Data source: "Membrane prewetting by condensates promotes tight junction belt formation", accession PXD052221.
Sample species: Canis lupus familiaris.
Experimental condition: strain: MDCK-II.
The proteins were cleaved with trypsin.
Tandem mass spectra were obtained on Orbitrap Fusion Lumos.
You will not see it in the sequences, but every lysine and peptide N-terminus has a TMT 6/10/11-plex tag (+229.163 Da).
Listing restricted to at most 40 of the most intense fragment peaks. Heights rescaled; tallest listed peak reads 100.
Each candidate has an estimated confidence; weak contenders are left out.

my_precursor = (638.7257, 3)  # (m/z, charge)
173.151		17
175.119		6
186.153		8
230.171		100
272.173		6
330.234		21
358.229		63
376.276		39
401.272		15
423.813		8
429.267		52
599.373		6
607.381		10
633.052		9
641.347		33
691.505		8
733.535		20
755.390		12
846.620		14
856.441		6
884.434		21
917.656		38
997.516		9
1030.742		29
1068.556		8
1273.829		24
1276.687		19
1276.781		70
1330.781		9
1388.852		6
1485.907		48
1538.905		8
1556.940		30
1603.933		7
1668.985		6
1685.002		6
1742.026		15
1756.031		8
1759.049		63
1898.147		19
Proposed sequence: QAPDNELAIKK, probability 99%
Monoisotopic mass: 1913.1554 Da
Matched intensity: 68%
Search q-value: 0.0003
Species: Canis lupus
Neutral mass: 1913.155 Da
Order not shown by the fragments: none
Ion assignments:
ion	m/z
tag ion	230.171
a1	330.234
b1	358.229
y1	376.276
a2	401.272
y3++	423.813
b2	429.267
p-NH3+++	633.052
b4	641.347
y2	733.535
b5	755.390
y3	846.620
a6	856.441
b6	884.434
y4	917.656
b7	997.516
y5	1030.742
b8	1068.556
y7	1273.829
y8	1388.852
y9	1485.907
b10	1538.905
y10	1556.940